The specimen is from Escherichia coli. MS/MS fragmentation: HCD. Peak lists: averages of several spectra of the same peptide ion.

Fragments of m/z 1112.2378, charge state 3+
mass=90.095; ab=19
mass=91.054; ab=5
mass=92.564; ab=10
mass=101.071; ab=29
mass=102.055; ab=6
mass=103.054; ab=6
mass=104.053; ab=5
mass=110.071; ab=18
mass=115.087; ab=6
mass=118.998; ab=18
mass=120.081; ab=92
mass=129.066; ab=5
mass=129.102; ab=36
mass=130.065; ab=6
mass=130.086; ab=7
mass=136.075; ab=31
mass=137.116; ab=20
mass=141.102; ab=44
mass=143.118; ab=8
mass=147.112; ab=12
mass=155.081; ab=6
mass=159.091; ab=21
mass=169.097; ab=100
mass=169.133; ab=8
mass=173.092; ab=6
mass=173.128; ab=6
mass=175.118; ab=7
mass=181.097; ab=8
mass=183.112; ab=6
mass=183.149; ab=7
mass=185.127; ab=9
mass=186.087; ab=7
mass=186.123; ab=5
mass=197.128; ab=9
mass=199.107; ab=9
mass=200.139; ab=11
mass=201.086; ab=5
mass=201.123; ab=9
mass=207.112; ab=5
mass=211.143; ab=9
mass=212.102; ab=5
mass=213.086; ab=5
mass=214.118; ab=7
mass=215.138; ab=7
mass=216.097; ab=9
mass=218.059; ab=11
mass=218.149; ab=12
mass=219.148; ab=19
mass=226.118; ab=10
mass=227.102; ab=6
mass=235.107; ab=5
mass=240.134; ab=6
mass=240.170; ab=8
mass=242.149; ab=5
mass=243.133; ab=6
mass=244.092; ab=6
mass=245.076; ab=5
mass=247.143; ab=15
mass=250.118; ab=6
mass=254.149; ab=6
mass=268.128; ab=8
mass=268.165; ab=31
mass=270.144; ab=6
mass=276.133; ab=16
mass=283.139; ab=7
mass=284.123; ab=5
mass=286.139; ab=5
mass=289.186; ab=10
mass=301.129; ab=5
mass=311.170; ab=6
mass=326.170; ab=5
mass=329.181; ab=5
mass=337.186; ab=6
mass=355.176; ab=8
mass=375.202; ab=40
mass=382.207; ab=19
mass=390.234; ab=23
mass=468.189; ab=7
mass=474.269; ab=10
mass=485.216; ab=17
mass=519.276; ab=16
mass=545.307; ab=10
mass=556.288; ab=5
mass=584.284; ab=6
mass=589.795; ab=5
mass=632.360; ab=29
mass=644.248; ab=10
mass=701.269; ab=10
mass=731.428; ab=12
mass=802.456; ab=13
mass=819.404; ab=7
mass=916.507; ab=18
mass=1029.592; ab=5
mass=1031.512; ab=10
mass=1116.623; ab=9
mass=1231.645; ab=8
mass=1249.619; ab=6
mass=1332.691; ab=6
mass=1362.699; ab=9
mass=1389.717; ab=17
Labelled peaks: y1 +K = 147.112, y2 +A = 218.149, y3 +A = 289.186, y4 +T = 390.234, y5 +E = 519.276, y6 +L = 632.360, y7 +V = 731.428, y9 +NA = 916.507, y10 +I = 1029.592, y11 +S = 1116.623, y12 +D = 1231.645, y13 +T = 1332.691, y14 +G = 1389.717, b2 +VF = 247.143, b3 +Q = 375.202, b4 +V = 474.269, b5 +A = 545.307, b9 = 1031.512, b10^2 +F = 589.795, b11 +A = 1249.619, b12 +L = 1362.699, y1-18 = 129.102, y1-17 = 130.086, y2-18 = 200.139, y2-17 = 201.123, a2 = 219.148, internal PAV = 268.165, internal AKE-18 = 311.170, internal AKE = 329.181, internal PAVN = 382.207, internal PAVNC = 485.216, internal PAVNCV = 584.284, Q immonium = 101.071, E immonium = 102.055, F immonium = 120.081
Ranking:
1) VFQVAKEN[+0.9840]NFALPAVNCVGTDSINAVLETAAK [50%]
2) VFQVAKENN[+0.9840]FALPAVNCVGTDSINAVLETAAK [50%]
The peaks do not settle the modification site.